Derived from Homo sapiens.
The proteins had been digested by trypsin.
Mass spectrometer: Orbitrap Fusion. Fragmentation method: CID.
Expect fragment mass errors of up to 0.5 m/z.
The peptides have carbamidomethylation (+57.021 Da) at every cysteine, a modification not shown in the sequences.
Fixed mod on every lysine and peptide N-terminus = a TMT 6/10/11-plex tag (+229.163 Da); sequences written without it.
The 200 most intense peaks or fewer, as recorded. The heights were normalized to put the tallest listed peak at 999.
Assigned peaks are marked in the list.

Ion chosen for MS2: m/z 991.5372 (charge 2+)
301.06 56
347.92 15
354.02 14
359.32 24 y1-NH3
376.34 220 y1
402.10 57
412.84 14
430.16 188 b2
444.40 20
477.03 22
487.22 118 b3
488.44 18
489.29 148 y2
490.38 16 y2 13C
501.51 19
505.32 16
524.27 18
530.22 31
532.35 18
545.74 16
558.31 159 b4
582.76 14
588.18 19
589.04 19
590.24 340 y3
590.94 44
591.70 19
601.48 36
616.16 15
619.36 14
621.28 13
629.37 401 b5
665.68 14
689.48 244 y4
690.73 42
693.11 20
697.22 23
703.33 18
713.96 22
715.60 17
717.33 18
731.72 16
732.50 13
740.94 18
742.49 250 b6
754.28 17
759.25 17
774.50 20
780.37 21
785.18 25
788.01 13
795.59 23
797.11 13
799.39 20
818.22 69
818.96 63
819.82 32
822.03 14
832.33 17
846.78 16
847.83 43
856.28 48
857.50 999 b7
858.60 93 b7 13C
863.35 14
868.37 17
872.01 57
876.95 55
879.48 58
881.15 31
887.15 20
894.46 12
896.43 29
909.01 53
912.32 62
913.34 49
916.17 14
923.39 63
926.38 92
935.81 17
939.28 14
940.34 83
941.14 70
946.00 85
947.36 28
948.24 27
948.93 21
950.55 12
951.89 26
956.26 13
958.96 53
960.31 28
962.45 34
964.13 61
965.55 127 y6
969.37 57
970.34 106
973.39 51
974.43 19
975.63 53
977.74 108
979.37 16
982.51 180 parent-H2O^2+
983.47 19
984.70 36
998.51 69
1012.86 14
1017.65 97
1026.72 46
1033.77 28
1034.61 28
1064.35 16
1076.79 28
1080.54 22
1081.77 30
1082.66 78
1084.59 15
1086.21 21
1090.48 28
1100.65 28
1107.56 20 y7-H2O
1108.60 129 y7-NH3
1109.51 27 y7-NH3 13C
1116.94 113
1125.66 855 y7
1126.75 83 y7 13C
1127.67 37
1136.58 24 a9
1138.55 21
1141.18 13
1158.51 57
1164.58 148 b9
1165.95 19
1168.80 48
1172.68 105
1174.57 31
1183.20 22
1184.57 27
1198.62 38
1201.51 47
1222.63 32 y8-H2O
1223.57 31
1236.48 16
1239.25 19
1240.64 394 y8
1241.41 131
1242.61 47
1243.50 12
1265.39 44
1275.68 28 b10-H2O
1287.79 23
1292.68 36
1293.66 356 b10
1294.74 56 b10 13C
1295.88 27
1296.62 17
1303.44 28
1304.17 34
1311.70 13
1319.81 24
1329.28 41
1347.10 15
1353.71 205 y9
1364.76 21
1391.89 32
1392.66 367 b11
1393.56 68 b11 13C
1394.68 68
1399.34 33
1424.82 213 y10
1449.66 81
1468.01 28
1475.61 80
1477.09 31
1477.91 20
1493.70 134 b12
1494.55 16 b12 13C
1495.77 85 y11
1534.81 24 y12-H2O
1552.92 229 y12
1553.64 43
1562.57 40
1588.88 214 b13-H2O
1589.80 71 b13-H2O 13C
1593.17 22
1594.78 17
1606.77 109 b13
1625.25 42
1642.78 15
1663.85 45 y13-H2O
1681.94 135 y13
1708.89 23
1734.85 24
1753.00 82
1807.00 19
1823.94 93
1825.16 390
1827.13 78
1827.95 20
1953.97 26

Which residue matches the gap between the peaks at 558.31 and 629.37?
Subtraction gives 71.06, which matches the residue mass of alanine (A) (71.04).

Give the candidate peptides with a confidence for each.
AEGAALDCFEVTLK (high, 99%)

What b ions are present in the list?
b2, b3, b4, b5, b6, b7, b9, b10, b11, b12 and b13.

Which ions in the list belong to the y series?
y1, y2, y3, y4, y6, y7, y8, y9, y10, y11, y12 and y13.

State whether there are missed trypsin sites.
There are none.